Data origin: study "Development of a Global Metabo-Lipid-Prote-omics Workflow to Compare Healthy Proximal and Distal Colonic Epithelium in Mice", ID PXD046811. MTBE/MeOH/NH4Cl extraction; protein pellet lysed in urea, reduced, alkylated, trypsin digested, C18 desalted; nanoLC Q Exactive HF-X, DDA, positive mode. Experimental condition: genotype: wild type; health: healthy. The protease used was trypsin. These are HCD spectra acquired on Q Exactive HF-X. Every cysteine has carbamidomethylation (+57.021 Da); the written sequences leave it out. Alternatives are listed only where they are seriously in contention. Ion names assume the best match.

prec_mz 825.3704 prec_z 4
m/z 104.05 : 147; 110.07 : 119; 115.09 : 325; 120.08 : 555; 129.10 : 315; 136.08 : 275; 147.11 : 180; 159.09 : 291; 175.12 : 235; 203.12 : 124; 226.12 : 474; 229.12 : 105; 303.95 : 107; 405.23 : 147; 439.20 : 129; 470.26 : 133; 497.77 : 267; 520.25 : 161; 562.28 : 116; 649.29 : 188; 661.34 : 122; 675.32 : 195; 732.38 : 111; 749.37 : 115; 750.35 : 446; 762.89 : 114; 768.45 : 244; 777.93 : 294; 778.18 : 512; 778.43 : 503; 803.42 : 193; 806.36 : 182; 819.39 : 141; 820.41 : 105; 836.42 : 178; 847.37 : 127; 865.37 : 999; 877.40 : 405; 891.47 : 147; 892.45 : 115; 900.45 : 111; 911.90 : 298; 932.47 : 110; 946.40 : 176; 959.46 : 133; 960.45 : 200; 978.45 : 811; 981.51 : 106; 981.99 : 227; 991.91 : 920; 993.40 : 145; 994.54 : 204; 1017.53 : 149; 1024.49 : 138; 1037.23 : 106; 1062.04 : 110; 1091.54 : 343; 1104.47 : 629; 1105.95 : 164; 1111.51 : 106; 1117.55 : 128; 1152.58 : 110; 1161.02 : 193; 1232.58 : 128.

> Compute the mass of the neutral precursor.
Take the m/z, subtract 1.00728, multiply what remains by 4, and you get 3297.452 Da.

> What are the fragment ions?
{"175.12": "y1", "405.23": "y3", "203.12": "y3^2", "520.25": "y4", "649.29": "y5", "750.35": "y6", "865.37": "y7", "978.45": "y8", "1091.54": "y9", "675.32": "b5", "806.36": "b6", "877.40": "b7", "439.20": "b7^2", "1111.51": "b9", "911.90": "b16^2", "991.91": "b17^2", "1104.47": "b19^2", "1161.02": "b20^2", "847.37": "y7-H2O", "960.45": "y8-H2O", "226.12": "internal-PQ", "229.12": "internal-LD", "470.26": "internal-QLLD", "104.05": "immonium M", "110.07": "immonium H", "120.08": "immonium F"}

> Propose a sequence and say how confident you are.
RQNFEMAFSSAETHADCPQLLDTEDMVR [secure]

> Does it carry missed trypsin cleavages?
Cleavage did not occur after R1; the total is 1.

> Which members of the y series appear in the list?
y1, y3, y4, y5, y6, y7, y8 and y9.